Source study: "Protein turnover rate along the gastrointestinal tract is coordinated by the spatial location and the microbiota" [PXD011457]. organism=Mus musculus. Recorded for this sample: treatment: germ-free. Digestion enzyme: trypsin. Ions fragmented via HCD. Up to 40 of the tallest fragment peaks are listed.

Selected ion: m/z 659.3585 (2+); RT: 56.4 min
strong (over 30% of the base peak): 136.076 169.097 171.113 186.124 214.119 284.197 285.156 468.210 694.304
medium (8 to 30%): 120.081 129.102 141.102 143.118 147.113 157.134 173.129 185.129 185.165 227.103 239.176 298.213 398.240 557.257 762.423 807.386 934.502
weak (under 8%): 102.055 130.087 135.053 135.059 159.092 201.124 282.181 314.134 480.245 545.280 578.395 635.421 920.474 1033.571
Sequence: VANLLLC(+57.02)M(+15.99)YAK(+6.02)
How sure: medium, 65%
Lower-ranked matches: something unlisted (very low, 35%)
Precursor neutral mass: 1316.702 Da
Annotated peaks: 136.076 = immonium Y, 143.118 = a2+, 171.113 = b2+, 285.156 = b3+, 398.240 = b4+, 694.304 = y5+, 807.386 = y6+, 920.474 = y7+, 1033.571 = y8+